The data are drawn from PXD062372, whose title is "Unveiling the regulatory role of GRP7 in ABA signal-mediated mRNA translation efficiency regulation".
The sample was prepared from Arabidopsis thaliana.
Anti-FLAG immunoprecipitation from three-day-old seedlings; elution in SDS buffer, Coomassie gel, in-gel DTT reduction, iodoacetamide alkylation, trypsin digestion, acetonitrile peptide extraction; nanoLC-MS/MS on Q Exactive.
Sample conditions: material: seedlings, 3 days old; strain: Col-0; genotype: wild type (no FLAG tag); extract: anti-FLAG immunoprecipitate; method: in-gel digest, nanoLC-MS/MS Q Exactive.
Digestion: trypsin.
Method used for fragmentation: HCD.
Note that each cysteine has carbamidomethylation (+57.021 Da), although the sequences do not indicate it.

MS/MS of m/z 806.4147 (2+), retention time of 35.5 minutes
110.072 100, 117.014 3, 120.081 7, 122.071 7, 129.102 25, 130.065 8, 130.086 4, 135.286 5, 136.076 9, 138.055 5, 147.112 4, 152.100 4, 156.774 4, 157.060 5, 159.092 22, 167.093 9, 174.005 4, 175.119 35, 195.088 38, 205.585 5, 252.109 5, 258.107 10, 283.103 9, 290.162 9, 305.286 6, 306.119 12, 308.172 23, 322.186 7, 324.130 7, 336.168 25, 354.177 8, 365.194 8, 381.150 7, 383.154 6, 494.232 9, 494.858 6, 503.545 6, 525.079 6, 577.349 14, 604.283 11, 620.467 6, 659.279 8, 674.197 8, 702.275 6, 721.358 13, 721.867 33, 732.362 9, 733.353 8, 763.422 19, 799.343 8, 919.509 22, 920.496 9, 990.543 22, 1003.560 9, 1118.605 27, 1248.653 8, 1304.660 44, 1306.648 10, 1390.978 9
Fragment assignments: immonium H = 110.072, immonium F = 120.081, internal-GH-CO = 167.093, y1+ = 175.119, internal-GH = 195.088, internal-GHG = 252.109, internal-EGA = 258.107, b3-H2O+ = 290.162, internal-HGE-H2O = 306.119, b3+ = 308.172, y2+ = 322.186, internal-HGE = 324.130, b4+ = 365.194, internal-GHGE = 381.150, b5+ = 494.232, y5+ = 577.349, b7-H2O+ = 604.283, y15++ = 721.358, y7+ = 763.422, y9+ = 919.509, y10+ = 990.543, y12+ = 1118.605, y14+ = 1304.660
Peptide call: IGHGEGAAGVGEAALFR - 99%
Precursor mass error: -1.0 ppm | Bond coverage: 10 of 16 | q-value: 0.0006